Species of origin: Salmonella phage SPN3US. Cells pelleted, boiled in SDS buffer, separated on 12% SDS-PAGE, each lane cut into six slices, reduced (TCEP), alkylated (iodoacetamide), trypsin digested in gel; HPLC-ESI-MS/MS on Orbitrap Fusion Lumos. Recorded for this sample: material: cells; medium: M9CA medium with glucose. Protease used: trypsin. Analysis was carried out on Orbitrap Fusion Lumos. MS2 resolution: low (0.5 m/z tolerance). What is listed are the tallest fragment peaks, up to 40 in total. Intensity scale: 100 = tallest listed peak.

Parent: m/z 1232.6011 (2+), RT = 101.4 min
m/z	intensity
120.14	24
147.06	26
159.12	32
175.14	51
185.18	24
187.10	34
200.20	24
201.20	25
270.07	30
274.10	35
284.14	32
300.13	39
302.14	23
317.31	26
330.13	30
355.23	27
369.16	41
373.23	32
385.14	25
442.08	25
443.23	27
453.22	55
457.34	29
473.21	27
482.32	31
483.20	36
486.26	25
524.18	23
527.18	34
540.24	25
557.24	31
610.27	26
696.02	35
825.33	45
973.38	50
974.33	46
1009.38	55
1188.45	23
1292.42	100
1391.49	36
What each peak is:
175.14,y1 +R
453.22,y3 +YD
825.33,y7
1009.38,y9 +AL
1292.42,y12 +PAD
1391.49,y13 +V
187.10,b2 +SV
300.13,b3 +L
442.08,b4-H2O
443.23,b4-NH3
696.02,y6 or y13++
Possible peptides:
  SVLC(+57.02)IGGSWLVPADALEAGDYDR - 0.90
PTMs: carbamidomethylation on C4
Error: +5.5 ppm
Cleavages seen: 8 of 22
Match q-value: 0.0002
Order not fixed by the main ion series: S1-V2, C4-L10, P12-D14, A15-L16, E17-D20, Y21-D22